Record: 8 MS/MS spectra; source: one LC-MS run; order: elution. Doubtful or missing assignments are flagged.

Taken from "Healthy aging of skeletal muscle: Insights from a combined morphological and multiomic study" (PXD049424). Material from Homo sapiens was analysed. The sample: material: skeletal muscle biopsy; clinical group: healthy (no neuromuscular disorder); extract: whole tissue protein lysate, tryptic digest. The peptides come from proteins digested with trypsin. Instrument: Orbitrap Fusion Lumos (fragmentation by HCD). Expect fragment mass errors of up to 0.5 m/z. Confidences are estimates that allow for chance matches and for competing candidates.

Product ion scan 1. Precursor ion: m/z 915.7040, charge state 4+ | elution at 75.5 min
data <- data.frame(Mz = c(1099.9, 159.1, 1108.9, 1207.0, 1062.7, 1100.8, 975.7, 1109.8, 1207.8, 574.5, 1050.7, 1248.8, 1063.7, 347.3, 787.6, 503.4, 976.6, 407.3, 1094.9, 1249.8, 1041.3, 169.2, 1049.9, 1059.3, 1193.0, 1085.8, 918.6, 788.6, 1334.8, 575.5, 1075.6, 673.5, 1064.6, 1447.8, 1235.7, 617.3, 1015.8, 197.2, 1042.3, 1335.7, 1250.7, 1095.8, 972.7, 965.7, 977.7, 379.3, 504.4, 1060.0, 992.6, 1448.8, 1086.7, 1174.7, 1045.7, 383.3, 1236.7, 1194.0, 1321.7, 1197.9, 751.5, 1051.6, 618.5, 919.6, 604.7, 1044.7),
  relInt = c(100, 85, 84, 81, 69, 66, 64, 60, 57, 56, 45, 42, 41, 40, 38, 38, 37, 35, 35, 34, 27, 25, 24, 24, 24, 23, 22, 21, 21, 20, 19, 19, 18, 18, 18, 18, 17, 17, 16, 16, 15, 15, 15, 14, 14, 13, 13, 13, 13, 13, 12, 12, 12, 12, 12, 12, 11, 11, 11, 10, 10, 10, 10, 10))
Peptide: LGVHPLSC[Trioxidation]HGWVLGEHGDSSVPVWSGMNVAGVSLK
Conf.: strong
Chemical formula: C161H247N45O49S2
Bond coverage: 16 of 34
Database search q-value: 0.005
Source protein: L-lactate dehydrogenase A chain (LDHA, P00338)
Protein positions: 178-212
Identified fragments:
* 159.1 = immonium W
* 1108.9 = b(21)²⁺
* 1207.0 = b(23)²⁺
* 1062.7 = y(11)
* 975.7 = y(10)
* 574.5 = y(6)
* 1248.8 = y(12)
* 1063.7 = y(11) isotope
* 347.3 = y(3)
* 787.6 = y(8)
* 503.4 = y(5)
* 976.6 = y(10) isotope
* 407.3 = b(4)
* 1249.8 = y(12) isotope
* 1059.3 = b(20)²⁺
* 918.6 = y(9)
* 788.6 = y(8) isotope
* 1334.8 = b(12) or y(26)²⁺
* 575.5 = y(6) isotope
* 673.5 = y(7)
* 1447.8 = b(13)
* 1235.7 = b(11)
* 1015.8 = b(19)²⁺
* 992.6 = b(9)
* 1448.8 = b(13) isotope
* 1045.7 = y(11)-NH3
* 1236.7 = b(11) isotope
* 1197.9 = b(23)-H2O²⁺
* 919.6 = y(9) isotope
* 1044.7 = y(11)-H2O

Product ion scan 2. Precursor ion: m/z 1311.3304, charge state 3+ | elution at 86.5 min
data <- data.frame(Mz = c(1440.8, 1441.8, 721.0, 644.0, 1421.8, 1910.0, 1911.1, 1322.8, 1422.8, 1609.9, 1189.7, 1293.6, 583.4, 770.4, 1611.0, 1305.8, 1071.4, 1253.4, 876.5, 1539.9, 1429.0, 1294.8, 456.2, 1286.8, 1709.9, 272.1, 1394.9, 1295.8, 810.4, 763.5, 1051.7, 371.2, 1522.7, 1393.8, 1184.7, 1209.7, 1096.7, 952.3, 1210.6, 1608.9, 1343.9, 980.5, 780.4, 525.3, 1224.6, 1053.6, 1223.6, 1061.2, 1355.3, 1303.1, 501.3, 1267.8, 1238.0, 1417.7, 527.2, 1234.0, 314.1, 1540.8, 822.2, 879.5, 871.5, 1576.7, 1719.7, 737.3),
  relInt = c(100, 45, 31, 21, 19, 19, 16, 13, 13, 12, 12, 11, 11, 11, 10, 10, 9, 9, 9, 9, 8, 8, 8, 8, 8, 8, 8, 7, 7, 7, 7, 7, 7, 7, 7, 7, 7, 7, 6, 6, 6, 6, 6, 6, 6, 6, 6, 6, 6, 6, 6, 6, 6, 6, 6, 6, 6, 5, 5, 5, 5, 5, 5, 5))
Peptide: [Formyl]-SRPSAPWTGQIIVTEEEPSEGIVPGPPTDLSVTEATR
Conf.: weak
Other contenders: S[Formyl]RPSAPWTGQIIVTEEEPSEGIVPGPPTDLSVTEATR (very weak); SRPS[Formyl]APWTGQIIVTEEEPSEGIVPGPPTDLSVTEATR (very weak)
These differ only in where the modification sits.
Identified fragments for the first candidate:
* 1440.8 = y(14)
* 1441.8 = y(14) isotope
* 721.0 = y(14)²⁺
* 644.0 = y(12)²⁺
* 1421.8 = b(13)
* 1910.0 = b(17)
* 1911.1 = b(17) isotope
* 1322.8 = b(12)
* 1189.7 = y(11)
* 770.4 = y(15)²⁺
* 876.5 = y(8)
* 1539.9 = y(15)
* 456.2 = b(4) or b(8)²⁺
* 1286.8 = y(12)
* 1709.9 = y(17)
* 272.1 = b(2)
* 810.4 = b(7)
* 763.5 = y(7)
* 1209.7 = b(11)
* 1210.6 = b(11) isotope
* 1343.9 = y(13)
* 527.2 = b(5)
* 1540.8 = y(15) isotope

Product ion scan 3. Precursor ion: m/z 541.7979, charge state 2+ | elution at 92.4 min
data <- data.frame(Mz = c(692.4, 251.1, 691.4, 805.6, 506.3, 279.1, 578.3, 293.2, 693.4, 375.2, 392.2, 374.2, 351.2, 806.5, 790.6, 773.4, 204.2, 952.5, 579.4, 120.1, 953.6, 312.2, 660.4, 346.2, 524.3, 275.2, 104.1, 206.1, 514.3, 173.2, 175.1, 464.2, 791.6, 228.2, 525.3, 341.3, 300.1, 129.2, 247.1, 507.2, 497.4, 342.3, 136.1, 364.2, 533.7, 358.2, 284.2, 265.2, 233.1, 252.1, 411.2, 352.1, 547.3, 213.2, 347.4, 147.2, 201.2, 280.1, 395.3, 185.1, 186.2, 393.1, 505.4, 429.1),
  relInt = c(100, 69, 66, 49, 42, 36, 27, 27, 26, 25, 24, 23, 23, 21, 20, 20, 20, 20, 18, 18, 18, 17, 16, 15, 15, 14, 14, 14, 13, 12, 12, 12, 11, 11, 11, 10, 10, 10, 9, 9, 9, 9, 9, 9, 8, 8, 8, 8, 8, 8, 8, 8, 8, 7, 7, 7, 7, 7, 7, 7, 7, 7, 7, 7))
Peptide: [Formyl]-YTVINLFGK
Conf.: moderate
Other contenders: YT[Formyl]VINLFGK (very weak)
These differ only in where the modification sits.
Identified fragments for the first candidate:
* 691.4 = y(6)
* 578.3 = y(5)
* 293.2 = b(2)
* 392.2 = b(3)
* 374.2 = b(3)-H2O
* 351.2 = y(3)
* 790.6 = y(7)
* 204.2 = y(2)
* 120.1 = immonium F
* 346.2 = y(6)²⁺
* 275.2 = b(2)-H2O
* 464.2 = y(4)
* 791.6 = y(7) isotope
* 129.2 = y(1)-H2O
* 136.1 = immonium Y
* 364.2 = a(3)
* 265.2 = a(2)
* 352.1 = y(3) isotope
* 147.2 = y(1)
* 393.1 = b(3) isotope
* 505.4 = b(4)

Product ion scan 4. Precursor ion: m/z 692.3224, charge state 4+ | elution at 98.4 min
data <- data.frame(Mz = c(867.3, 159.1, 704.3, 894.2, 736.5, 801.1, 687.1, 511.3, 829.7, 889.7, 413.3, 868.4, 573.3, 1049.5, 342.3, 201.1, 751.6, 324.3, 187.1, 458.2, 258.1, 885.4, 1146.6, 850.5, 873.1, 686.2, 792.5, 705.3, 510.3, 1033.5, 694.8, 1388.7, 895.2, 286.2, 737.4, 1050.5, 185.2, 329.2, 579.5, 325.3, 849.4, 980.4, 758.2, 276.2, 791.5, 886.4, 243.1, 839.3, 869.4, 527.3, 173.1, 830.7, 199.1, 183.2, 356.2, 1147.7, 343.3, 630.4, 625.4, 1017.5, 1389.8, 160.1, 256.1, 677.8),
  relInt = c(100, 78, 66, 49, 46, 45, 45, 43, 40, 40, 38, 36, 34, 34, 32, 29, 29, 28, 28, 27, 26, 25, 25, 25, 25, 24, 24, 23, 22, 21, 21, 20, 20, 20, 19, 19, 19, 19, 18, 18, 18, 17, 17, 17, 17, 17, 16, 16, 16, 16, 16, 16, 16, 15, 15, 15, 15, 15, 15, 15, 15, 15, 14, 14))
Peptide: MPC[Carbamidomethyl]AEDYLSVVLNQLC[Glutathione]VLHEK
Conf.: strong
Chemical formula: C117H188N30O39S4
Bond coverage: 12 of 20
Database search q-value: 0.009
Source protein: Albumin (ALB, P02768)
Protein positions: 470-490
Identified fragments:
* 867.3 = b(7)
* 704.3 = b(6)
* 894.2 = y(13)²⁺
* 801.1 = y(11)²⁺
* 413.3 = y(3)
* 868.4 = b(7) isotope
* 1049.5 = b(9)-H2O
* 201.1 = a(2)
* 751.6 = y(10)²⁺
* 1146.6 = y(7)
* 850.5 = y(12)²⁺
* 686.2 = b(6)-H2O
* 705.3 = b(6) isotope
* 1033.5 = y(6)
* 694.8 = y(9)²⁺
* 1388.7 = y(9)
* 1050.5 = b(9)-H2O isotope
* 849.4 = b(7)-H2O
* 980.4 = b(8)
* 276.2 = y(2)
* 1147.7 = y(7) isotope
* 625.4 = y(5)
* 1389.8 = y(9) isotope

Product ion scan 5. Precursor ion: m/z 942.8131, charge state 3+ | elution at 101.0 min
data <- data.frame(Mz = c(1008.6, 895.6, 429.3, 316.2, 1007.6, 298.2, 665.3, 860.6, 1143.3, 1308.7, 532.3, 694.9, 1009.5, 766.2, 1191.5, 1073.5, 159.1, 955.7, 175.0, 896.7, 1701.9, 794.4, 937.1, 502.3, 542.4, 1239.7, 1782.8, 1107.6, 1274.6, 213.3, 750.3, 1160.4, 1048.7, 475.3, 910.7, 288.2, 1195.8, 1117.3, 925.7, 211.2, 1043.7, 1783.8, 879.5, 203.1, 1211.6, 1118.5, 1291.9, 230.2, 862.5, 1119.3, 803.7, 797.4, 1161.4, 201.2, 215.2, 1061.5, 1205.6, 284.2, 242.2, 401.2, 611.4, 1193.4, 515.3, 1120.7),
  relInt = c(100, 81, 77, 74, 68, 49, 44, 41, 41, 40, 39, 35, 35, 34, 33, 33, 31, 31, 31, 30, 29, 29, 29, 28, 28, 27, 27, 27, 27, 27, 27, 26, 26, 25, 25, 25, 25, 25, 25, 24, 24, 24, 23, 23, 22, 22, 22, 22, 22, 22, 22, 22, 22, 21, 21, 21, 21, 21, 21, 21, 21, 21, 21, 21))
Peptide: [Formyl]-TSVILSWTKPDFDGGSVITEYVVER
Conf.: moderate
Other contenders: TS[Formyl]VILSWTKPDFDGGSVITEYVVER (very weak)
These differ only in where the modification sits.
Source protein: Titin (TTN, Q8WZ42)
Protein positions: 28404-28428
Identified fragments for the first candidate:
* 1008.6 = y(8)
* 895.6 = y(7)
* 429.3 = b(4)
* 316.2 = b(3)
* 298.2 = b(3)-H2O
* 665.3 = y(5)
* 860.6 = b(16)²⁺
* 1143.3 = y(20)²⁺
* 1308.7 = y(12)
* 1009.5 = y(8) isotope
* 159.1 = immonium W
* 175.0 = y(1)
* 896.7 = y(7) isotope
* 1701.9 = b(16)-H2O
* 794.4 = y(6)
* 937.1 = p-H2O³⁺
* 502.3 = y(4)
* 542.4 = b(5)
* 1239.7 = b(11)-NH3
* 1782.8 = y(16)
* 1107.6 = y(9)
* 288.2 = a(3)
* 1783.8 = y(16) isotope
* 797.4 = b(7)-H2O
* 215.2 = b(4)²⁺
* 611.4 = b(6)-H2O

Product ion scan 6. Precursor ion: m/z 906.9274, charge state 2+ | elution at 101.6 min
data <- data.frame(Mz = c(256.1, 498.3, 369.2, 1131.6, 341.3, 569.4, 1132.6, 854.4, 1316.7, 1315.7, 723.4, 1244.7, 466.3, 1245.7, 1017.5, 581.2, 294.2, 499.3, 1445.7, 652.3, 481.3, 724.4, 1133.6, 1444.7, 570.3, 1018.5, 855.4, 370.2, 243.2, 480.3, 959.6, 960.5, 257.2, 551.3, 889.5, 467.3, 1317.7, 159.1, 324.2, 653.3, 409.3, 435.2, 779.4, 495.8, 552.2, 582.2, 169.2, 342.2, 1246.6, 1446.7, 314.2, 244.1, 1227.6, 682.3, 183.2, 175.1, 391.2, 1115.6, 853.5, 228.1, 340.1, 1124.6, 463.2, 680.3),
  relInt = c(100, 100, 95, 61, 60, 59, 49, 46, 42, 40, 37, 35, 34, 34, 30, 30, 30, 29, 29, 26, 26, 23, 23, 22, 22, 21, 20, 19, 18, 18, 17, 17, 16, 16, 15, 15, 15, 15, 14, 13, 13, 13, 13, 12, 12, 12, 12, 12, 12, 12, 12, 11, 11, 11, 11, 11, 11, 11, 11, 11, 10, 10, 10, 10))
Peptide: [Formyl]-LNLEAINYMAADGDFK
Conf.: moderate
Identified fragments:
* 256.1 = b(2)
* 498.3 = b(4)
* 369.2 = b(3)
* 1131.6 = y(10)
* 341.3 = a(3)
* 569.4 = b(5)
* 1132.6 = y(10) isotope
* 854.4 = y(8)
* 1315.7 = y(12)
* 723.4 = y(7)
* 1244.7 = y(11)
* 466.3 = y(4)
* 1245.7 = y(11) isotope
* 1017.5 = y(9)
* 581.2 = y(5)
* 294.2 = y(2)
* 499.3 = b(4) isotope
* 652.3 = y(6)
* 481.3 = b(4)-NH3
* 1444.7 = y(13)
* 570.3 = b(5) isotope
* 1018.5 = y(9) isotope
* 855.4 = y(8) isotope
* 370.2 = b(3) isotope
* 480.3 = b(4)-H2O
* 959.6 = b(8)
* 551.3 = b(5)-H2O
* 653.3 = y(6) isotope
* 409.3 = y(3)
* 779.4 = b(7)-NH3
* 582.2 = y(5) isotope
* 1227.6 = y(11)-NH3
* 682.3 = b(6)
* 391.2 = y(3)-H2O
* 228.1 = a(2)

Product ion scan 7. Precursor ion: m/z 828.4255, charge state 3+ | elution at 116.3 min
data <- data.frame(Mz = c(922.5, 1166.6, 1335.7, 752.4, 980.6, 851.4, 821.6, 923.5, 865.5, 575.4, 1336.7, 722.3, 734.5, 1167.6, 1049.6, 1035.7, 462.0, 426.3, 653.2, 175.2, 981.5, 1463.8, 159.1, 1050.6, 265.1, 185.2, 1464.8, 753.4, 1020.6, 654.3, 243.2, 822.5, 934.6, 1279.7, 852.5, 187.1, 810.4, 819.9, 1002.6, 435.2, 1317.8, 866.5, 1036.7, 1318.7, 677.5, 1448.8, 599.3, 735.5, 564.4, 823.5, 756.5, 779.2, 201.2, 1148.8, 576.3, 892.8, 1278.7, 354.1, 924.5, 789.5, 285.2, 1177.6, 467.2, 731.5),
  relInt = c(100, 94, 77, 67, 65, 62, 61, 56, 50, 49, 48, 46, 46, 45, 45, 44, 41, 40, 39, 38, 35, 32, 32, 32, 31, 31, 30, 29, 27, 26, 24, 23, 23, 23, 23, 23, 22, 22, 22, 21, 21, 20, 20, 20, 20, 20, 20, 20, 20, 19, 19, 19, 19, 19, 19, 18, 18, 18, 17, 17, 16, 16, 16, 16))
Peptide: [Formyl]-GHMLADVVAIIGTQDIVFGEVDR
Conf.: moderate
Identified fragments:
* 922.5 = b(9)
* 1335.7 = y(12)
* 752.4 = b(7)
* 851.4 = b(8)
* 821.6 = y(7)
* 923.5 = b(9) isotope
* 575.4 = y(5)
* 1336.7 = y(12) isotope
* 722.3 = y(6)
* 1049.6 = y(9)
* 1035.7 = b(10)
* 462.0 = b(9)²⁺
* 426.3 = b(8)²⁺
* 653.2 = b(6)
* 175.2 = y(1)
* 1050.6 = y(9) isotope
* 753.4 = b(7) isotope
* 822.5 = y(7) isotope
* 934.6 = y(8)
* 852.5 = b(8) isotope
* 1036.7 = b(10) isotope
* 1448.8 = y(13)
* 1148.8 = b(11)
* 576.3 = y(5) isotope
* 1278.7 = y(11)
* 354.1 = b(3)
* 1177.6 = y(10)
* 467.2 = b(4)

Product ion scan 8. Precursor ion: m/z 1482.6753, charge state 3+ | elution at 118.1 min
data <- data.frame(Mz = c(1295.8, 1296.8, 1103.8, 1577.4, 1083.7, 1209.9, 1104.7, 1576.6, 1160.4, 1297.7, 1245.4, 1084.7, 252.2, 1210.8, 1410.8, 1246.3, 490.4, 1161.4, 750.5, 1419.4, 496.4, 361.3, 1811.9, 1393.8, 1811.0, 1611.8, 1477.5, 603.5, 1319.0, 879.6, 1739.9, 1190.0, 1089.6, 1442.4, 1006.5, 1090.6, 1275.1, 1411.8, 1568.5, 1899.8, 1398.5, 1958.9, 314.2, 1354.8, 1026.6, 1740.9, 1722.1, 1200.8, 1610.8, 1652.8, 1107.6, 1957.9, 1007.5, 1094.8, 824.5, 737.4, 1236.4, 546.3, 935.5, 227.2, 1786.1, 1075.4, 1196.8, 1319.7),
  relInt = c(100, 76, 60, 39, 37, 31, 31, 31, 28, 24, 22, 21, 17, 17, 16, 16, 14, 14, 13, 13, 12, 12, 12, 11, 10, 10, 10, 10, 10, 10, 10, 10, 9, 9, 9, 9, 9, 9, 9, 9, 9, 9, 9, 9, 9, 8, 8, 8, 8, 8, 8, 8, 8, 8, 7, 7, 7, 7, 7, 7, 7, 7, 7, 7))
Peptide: [Formyl]-LKPESMYETWEDDMDGIHIVAFAEEADPDGFEFLETLK
Conf.: weak
Other contenders: LK[Formyl]PESMYETWEDDMDGIHIVAFAEEADPDGFEFLETLK (very weak)
These differ only in where the modification sits.
Identified fragments for the first candidate:
* 1295.8 = y(11)
* 1296.8 = y(11) isotope
* 1103.8 = b(18)²⁺
* 1577.4 = y(28)²⁺
* 1083.7 = y(9)
* 1209.9 = b(20)²⁺
* 1576.6 = b(27)²⁺
* 1160.4 = b(19)²⁺
* 1245.4 = b(21)²⁺
* 1084.7 = y(9) isotope
* 252.2 = b(2)-H2O
* 1410.8 = y(12)
* 490.4 = y(4)
* 750.5 = y(6)
* 496.4 = b(4)
* 361.3 = y(3)
* 1811.9 = y(16) isotope
* 1393.8 = y(12)-NH3
* 1811.0 = y(16)
* 603.5 = y(5)
* 1319.0 = b(22)²⁺
* 879.6 = y(7)
* 1739.9 = y(15)
* 1190.0 = y(21)²⁺ or b(31)³⁺
* 1089.6 = b(9)-H2O
* 1006.5 = b(8)
* 1275.1 = y(23)²⁺
* 1411.8 = y(12) isotope
* 1568.5 = y(28)-H2O²⁺
* 1958.9 = y(17) isotope
* 1026.6 = y(8)
* 1740.9 = y(15) isotope
* 1200.8 = b(20)-H2O²⁺
* 1610.8 = y(14)
* 1652.8 = b(13)
* 1107.6 = b(9)
* 1957.9 = y(17)
* 1236.4 = b(21)-H2O²⁺
* 1319.7 = b(34)³⁺